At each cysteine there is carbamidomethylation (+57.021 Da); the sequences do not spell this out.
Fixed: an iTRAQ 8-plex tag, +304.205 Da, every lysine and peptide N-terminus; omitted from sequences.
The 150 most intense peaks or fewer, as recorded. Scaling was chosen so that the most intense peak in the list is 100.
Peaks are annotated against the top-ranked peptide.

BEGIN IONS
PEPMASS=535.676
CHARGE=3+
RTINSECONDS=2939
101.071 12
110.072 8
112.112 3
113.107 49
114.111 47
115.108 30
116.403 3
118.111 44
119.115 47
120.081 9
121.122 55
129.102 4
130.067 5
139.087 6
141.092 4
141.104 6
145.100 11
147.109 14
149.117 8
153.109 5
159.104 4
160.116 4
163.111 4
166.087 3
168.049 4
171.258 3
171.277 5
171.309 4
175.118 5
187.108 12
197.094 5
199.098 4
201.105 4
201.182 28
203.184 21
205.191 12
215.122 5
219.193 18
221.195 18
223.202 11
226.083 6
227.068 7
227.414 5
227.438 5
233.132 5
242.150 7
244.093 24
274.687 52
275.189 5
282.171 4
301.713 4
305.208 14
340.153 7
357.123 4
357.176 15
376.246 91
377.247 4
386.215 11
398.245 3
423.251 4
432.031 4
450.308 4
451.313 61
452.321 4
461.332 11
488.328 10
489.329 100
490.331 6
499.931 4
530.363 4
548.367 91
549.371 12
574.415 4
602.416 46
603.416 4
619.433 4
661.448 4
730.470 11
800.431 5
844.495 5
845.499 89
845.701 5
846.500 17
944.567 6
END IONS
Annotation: 101.071 = Imm-Q | 113.107 = tag reporter | 114.111 = tag reporter | 115.108 = tag reporter | 118.111 = tag reporter | 119.115 = tag reporter | 121.122 = tag reporter | 242.150 = internal LQ | 274.687 = y2++ | 275.189 = y2++ iso1 | 305.208 = tag ion | 357.176 = internal LQD | 376.246 = b1 | 377.247 = b1 iso1 | 451.313 = y1 | 452.321 = y1 iso1 | 461.332 = a2 | 489.329 = b2 | 490.331 = b2 iso1 | 548.367 = y2 | 549.371 = y2 iso1 | 574.415 = a3 | 602.416 = b3 | 603.416 = b3 iso1 | 661.448 = y3 | 730.470 = b4 | 845.499 = b5 | 846.500 = b5 iso1 | 944.567 = b6
ID: ALLQDVLPK, very strong, 99%
Mods: only the fixed ones | Monoisotopic mass: 1604.0123 Da | Bonds covered: 8 of 8 | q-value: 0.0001

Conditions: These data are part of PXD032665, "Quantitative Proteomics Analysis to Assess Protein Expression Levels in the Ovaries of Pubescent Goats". Material from Capra hircus was analysed. Sample conditions: strain: Anhui white goat; material: ovary; itraq mix: prepubertal and pubertal ovaries. enzyme=trypsin. The instrument in this experiment was Q Exactive HF.